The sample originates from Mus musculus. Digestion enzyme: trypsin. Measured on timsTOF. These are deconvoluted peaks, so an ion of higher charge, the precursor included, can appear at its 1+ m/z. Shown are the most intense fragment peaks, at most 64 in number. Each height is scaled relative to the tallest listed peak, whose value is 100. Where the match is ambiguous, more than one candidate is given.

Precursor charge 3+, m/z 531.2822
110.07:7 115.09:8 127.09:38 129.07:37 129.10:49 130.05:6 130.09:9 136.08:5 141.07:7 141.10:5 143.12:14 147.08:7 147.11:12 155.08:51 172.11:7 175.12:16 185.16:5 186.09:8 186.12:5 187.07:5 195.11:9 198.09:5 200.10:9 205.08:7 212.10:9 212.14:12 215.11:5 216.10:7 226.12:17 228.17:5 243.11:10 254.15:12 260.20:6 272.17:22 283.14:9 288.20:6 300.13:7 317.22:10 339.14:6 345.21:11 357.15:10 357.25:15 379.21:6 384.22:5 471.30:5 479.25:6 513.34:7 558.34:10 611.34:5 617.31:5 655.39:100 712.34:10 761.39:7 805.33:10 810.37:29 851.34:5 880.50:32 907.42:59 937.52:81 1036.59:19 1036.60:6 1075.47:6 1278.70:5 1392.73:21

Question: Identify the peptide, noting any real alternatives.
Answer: {"AGAGGGGGAVGPQPSAKPR": 0.99}

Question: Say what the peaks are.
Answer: 129.07 = b2; 172.11 = a3; 175.12 = y1; 186.09 = internal GAG; 200.10 = b3; 243.11 = internal GAGG; 254.15 = internal VGP; 272.17 = y2; 283.14 = internal GPQ; 471.30 = y4; 558.34 = y5; 611.34 = y13++; 655.39 = y6; 712.34 = b11; 880.50 = y8; 937.52 = y9; 1036.59 = y10; 1278.70 = y14; 1392.73 = y16

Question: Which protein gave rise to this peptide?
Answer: Centromere protein V (Cenpv, Q9CXS4), residues 40 to 58.

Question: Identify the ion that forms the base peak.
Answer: It is y6 at m/z 655.39: the last 6 residues (PSAKPR), charge 1+.